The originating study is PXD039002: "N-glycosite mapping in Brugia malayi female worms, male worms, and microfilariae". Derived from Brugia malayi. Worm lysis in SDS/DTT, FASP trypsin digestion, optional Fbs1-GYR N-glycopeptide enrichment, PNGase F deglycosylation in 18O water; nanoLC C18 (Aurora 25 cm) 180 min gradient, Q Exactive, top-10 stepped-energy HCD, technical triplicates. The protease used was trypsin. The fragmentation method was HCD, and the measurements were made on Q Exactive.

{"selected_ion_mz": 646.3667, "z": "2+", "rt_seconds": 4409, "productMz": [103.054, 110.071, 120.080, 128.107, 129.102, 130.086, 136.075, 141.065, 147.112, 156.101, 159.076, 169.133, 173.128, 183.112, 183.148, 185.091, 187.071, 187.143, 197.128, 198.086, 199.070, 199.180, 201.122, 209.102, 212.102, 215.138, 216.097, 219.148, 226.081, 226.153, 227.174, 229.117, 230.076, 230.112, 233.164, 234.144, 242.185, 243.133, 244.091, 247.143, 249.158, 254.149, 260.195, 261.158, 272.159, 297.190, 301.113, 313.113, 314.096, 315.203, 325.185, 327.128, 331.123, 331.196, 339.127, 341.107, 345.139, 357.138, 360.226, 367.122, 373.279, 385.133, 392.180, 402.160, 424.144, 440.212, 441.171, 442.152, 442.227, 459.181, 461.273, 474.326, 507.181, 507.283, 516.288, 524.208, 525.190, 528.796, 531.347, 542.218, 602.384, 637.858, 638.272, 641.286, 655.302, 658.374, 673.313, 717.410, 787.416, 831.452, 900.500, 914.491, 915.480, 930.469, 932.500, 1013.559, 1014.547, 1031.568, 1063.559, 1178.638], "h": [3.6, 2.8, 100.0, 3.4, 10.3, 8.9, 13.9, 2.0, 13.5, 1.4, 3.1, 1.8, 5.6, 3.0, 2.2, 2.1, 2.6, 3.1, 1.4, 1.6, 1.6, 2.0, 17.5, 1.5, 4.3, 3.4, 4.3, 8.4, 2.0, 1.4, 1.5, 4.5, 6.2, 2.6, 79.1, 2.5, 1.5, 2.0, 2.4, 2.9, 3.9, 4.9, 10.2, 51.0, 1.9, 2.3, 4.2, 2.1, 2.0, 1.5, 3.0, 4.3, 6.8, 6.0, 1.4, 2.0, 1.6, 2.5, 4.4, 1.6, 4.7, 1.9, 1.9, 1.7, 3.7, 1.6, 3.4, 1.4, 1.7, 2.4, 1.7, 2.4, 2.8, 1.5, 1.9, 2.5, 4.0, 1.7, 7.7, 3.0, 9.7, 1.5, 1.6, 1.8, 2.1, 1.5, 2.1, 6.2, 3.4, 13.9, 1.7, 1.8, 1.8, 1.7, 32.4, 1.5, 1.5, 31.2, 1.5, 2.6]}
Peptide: LFVTNDAGTILK
Estimated probability: 0.99
Other possibilities: nothing close
Explained intensity: 80%; Backbone bonds with an ion: 11 of 11; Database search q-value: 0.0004; Protein match: T-complex protein 1 subunit theta (bma-cct-8, A0A0J9Y538); Protein positions: 62-73; Residues the ladder does not order: none
Peak annotations:
120.08  imm F
129.10  y1-H2O
130.09  y1-NH3
141.07  internal GT-H2O
147.11  y1
159.08  internal GT
173.13  internal VT-CO
183.11  internal VT-H2O
187.07  internal DA
187.14  internal TI-CO
197.13  internal TI-H2O
198.09  internal TN-H2O
199.18  internal IL-CO
201.12  internal VT
212.10  internal AGT-H2O
215.14  internal TI
216.10  internal TN
219.15  internal FV-CO
227.17  internal IL
230.08  internal ND
230.11  internal AGT
233.16  a2
242.19  y2-H2O
244.09  internal DAG
247.14  internal FV
254.15  internal GTI-H2O
260.20  y2
261.16  b2
272.16  internal GTI
301.11  internal NDA
313.11  internal TND-H2O
331.12  internal TND
345.14  internal DAGT
360.23  b3
373.28  y3
402.16  internal TNDA
461.27  b4
474.33  y4
507.28  y10-H2O^2
516.29  y10^2
531.35  y5
602.38  y6
673.31  b6-NH3
717.41  y7
831.45  y8
914.49  y9-H2O
915.48  y9-NH3
932.50  y9
1013.56  y10-H2O
1014.55  y10-NH3
1031.57  y10
1178.64  y11